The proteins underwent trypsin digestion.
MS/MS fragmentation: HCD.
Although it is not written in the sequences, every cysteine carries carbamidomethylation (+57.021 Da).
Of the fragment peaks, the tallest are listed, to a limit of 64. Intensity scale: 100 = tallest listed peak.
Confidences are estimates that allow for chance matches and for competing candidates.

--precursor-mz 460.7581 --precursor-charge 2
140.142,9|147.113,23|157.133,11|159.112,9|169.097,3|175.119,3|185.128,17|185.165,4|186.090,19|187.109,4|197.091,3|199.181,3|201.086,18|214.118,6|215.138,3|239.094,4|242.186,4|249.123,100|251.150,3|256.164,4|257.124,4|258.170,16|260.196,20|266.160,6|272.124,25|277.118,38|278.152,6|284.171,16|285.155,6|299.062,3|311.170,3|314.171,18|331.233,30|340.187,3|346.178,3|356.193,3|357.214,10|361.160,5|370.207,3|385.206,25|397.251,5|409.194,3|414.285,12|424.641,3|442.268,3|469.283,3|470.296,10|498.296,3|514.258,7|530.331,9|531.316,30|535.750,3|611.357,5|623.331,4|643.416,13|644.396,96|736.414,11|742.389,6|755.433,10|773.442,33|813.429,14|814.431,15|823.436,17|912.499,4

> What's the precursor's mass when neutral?
Computed: 919.502 Da. Method: (m/z − 1.00728) × 2.

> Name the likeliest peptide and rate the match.
FELAEALK
Confidence: confident

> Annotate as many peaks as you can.
y1: 147.11
y2: 260.20
y3: 331.23
y5: 531.32
y5 2+: 266.16
y6: 644.40
y7: 773.44
b2: 277.12
y2-H2O: 242.19
y4-H2O: 442.27
y7-H2O: 755.43
a2: 249.12
int. LA-CO: 157.13
int. LA: 185.13
int. AE: 201.09
int. AEA: 272.12
int. ELA: 314.17
int. LAEA: 385.21